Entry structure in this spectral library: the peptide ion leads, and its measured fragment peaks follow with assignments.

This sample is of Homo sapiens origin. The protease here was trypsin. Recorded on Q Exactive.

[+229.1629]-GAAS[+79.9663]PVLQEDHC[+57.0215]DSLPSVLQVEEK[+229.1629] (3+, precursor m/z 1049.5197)
110.071 65 immonium H
167.081 8 PS-H2O internal
185.091 10 PS internal
188.159 9
225.097 7 DH-CO internal
230.170 74 whole tag
242.149 18 LQ internal
253.092 10 DH internal
266.149 21 PSV-H2O internal
280.164 8
284.160 16 PSV internal
287.190 15 b1
330.233 20 a2
358.229 27 b2
376.275 49 y1
395.114 7
401.270 11 a3
429.265 26 b3
447.277 7
482.143 7
498.286 100 b4-H3PO4
505.317 34 y2
516.298 20
585.243 7
595.339 26 b5-H3PO4
616.350 10 y3-H2O
634.359 50 y3
658.842 12 b11-H3PO4²⁺
666.412 19
684.423 16
694.405 42 b6-H3PO4
712.418 18
724.859 15
733.427 39 y4
738.855 8 b12-H3PO4²⁺
739.360 9 b12-H3PO4²⁺+i
758.565 7
768.223 7
792.383 12 b6
796.371 15 b13-H3PO4²⁺
796.872 17 b13-H3PO4²⁺+i
805.377 7
807.492 27 b7-H3PO4
825.501 12
830.880 12
839.889 16 b14-H3PO4²⁺
843.473 8 y5-H2O
845.354 9 b13²⁺
861.484 15 y5
896.928 10
935.553 11 b8-H3PO4
953.561 8
967.350 8
974.570 29 y6
1064.583 9 b9-H3PO4
1073.642 7 y7
1080.669 7
1082.597 8
1160.668 11 y8
1179.610 36 b10-H3PO4
1197.629 9
1257.724 46 y9
1370.805 8 y10
1457.833 7 y11
Match confidence: 0.99

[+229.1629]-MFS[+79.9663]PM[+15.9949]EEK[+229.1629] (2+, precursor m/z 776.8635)
110.071 3
120.080 2 immonium F
136.075 2
167.081 4
175.156 6
176.159 7
188.159 12
229.166 2
230.170 100 whole tag
248.181 4
273.212 3
313.243 2
333.215 13 a1
349.242 7
361.210 21 b1
376.275 19 y1
377.238 8
407.273 2
420.281 2
433.296 15
458.286 2
480.283 7 a2
489.359 2
505.316 9 y2
508.278 11 b2
515.800 3
540.302 3
548.322 2
567.315 3
577.299 29 b3-H3PO4
590.408 3
595.310 8
616.350 4 y3-H2O
634.360 7 y3
652.854 5
655.328 9
661.863 3
686.866 2
695.873 33
704.879 24
711.387 9
717.399 4 y4-CH4SO
727.873 3 p-H3PO4²⁺
744.858 2 p-CH4SO²⁺
786.416 3
796.441 2
814.449 22 y5-CH4SO
826.410 2
841.392 5
860.440 2 y5-H2O
878.449 2 y5
883.448 2
898.458 2
901.482 3
1030.537 6
1033.487 3
1048.551 2
1120.490 2
1161.585 2
1215.598 3
1232.615 9
1233.614 13
1250.629 3
1251.626 6
Match confidence: 0.99

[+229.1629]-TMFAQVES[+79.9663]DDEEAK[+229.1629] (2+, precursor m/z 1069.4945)
110.071 11
115.086 3
136.075 3
141.102 3
142.086 8
155.125 4
156.123 3
173.149 14
175.118 4
175.156 7
183.112 3
186.152 12
188.160 6
195.076 4
200.103 3 AQ internal
226.118 4
230.170 100 whole tag
236.103 3
248.180 9
251.120 4
259.093 4 EE internal
287.191 7
303.223 13 a1
313.207 3
315.259 4
331.217 44 b1
376.275 34 y1
383.156 3
385.421 3
431.249 3
434.264 7 a2
445.259 4
446.647 3
447.313 17 y2
462.257 31 b2
468.247 4
489.356 3
576.354 7 y3
581.331 15 a3
609.326 28 b3
652.367 4 a4
680.364 17 b4
687.386 4 y4-H2O
697.389 7
705.397 11 y4
761.242 3
780.428 5 a5
808.421 29 b5
820.426 8 y5
908.488 5
1004.473 3 y7-H3PO4
1005.476 5
1021.007 17
1030.020 4
1036.541 4 b7
1134.514 7
1229.169 3
1232.581 5 y9-H3PO4
1336.582 4
1343.630 5
1379.469 3
1498.746 3
1879.635 4
1885.888 4
Match confidence: 0.99

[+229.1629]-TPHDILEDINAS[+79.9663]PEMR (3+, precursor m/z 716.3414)
110.071 25 immonium H
112.086 4 immonium R-NH3
120.080 14
136.075 9
141.102 5
156.076 4
158.092 6 y1-NH3
167.081 6
169.097 5
173.149 6
175.119 20 y1
183.149 4
195.076 5
200.641 6
201.123 7
213.087 4
230.170 39 whole tag
245.076 5 ED internal
248.180 7
266.693 4
269.170 16
272.171 10
283.167 26 b3²⁺
296.087 5
296.124 4
303.222 5 a1
304.690 6
306.158 10 y2
331.216 20 b1
340.660 5
340.681 100 b4²⁺
342.236 9
376.275 23
383.227 10
384.245 7
397.224 9 b5²⁺
402.290 5
428.270 4 b2
430.286 4
433.298 6
447.788 6
473.327 5
515.228 4 y4-NH3
527.334 5
532.253 14 y4
532.376 4
543.369 4
559.292 4
612.392 4
624.255 6
627.375 4
667.905 4
672.314 5 y6-H3PO4
672.372 4
680.356 14 b4
683.462 19
683.683 4 p-H3PO4³⁺
711.459 8
756.409 4
786.354 7 y7-H3PO4
894.565 13
899.442 5 y8-H3PO4
1014.463 5 y9-H3PO4
1041.509 4
Match confidence: 0.99

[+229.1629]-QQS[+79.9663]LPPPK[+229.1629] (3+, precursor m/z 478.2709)
110.071 3
110.096 2
138.091 1
139.086 1
153.066 2
155.118 3
167.118 5 PP-CO internal
175.156 2
176.160 5
181.060 2
188.160 3
195.113 3 PP internal
229.167 1
230.170 40 whole tag
237.168 14 y2²⁺
247.134 2
247.196 3
248.180 4
261.131 3
266.149 1
269.644 3
270.670 2
278.158 11
285.192 1
285.694 33 y3²⁺
289.678 2
298.191 8
303.676 4
312.189 19
313.207 2
315.202 2
317.203 2
320.702 22
330.233 9 a1
334.220 6 y4²⁺
344.213 1
358.228 32 b1
359.249 1 y1-NH3
361.239 2
375.253 7
376.275 49 y1
386.259 2
388.238 2
401.272 2
413.255 2
415.268 2
415.769 2
458.292 6 a2
469.261 1 b2-NH3
472.325 3
473.328 100 y2
486.287 15 b2
538.281 2
552.370 2 y3-H2O
554.302 3
555.308 83 b3-H3PO4
570.380 30 y3
573.319 2
623.368 2
639.392 1
640.397 29
658.407 1
667.435 6 y4
668.392 31 b4-H3PO4
Match confidence: 0.99

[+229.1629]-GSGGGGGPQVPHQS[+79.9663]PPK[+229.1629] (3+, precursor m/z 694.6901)
110.071 18 immonium H
115.086 24
158.136 4
162.102 4
166.061 13
167.081 4
175.119 14
176.159 6
188.159 7
207.124 18 PH-CO internal
226.118 17 PQ internal
230.170 44 whole tag
235.118 49 PH internal
248.180 13
250.118 6
264.133 4
266.124 6 HQ internal
283.140 4 GPQ internal
287.191 4 b1
301.658 7
330.168 4
335.146 5
363.141 5
363.176 5 PHQ internal
374.223 5 b2
376.275 48 y1
413.254 4
419.239 11
431.245 4 b3
432.198 10
473.327 41 y2
488.264 12 b4
545.286 11 b5
552.370 5 y3-H2O
567.832 4
570.380 67 y3
587.427 4
602.308 24 b6
615.865 5
624.870 6
631.333 10 a7
636.877 4
637.370 11
639.401 16 y4-H3PO4
645.882 72
654.886 28
657.412 9
659.329 100 b7
667.395 4
749.449 6
750.433 12
756.382 4 b8
767.460 7 y5-H3PO4
768.452 5
773.408 15
856.445 27 a9
872.523 8
884.440 58 b9
955.512 18 a10
983.506 19 b10
1001.572 6 y7-H3PO4
1115.607 4
1132.631 10
1133.631 15
Match confidence: 0.99